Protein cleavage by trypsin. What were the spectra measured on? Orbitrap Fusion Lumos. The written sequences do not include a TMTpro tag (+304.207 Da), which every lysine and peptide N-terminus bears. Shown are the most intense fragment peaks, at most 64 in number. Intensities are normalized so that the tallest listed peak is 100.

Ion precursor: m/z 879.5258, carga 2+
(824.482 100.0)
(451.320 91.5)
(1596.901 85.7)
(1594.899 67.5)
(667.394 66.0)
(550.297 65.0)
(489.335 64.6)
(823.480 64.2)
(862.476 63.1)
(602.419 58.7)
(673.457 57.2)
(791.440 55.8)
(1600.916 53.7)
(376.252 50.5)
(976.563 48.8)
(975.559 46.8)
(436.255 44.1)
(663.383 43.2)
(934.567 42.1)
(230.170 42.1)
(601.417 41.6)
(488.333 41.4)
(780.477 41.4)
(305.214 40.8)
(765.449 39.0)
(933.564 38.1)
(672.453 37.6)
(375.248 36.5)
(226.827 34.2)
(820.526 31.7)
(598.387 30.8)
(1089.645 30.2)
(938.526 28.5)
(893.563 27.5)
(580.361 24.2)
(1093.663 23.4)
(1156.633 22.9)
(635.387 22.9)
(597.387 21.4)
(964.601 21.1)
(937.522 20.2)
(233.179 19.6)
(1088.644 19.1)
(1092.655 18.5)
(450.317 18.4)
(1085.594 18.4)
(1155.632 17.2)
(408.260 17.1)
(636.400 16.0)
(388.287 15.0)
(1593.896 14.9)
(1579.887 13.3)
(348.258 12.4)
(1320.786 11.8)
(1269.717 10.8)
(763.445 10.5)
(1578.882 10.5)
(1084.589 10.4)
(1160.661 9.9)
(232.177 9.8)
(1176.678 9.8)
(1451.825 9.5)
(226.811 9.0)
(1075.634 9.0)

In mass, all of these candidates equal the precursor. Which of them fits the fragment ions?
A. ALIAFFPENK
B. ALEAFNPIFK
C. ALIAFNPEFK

Best fit: C

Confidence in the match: confident, 99%
Matched peaks: 451.320 = y1, 598.387 = y2, 824.482 = y4, 938.526 = y5, 1085.594 = y6, 1156.633 = y7, 1269.717 = y8, 376.252 = b1, 489.335 = b2, 602.419 = b3, 673.457 = b4, 820.526 = b5, 934.567 = b6, 1160.661 = b8, 348.258 = a1, 305.214 = whole tag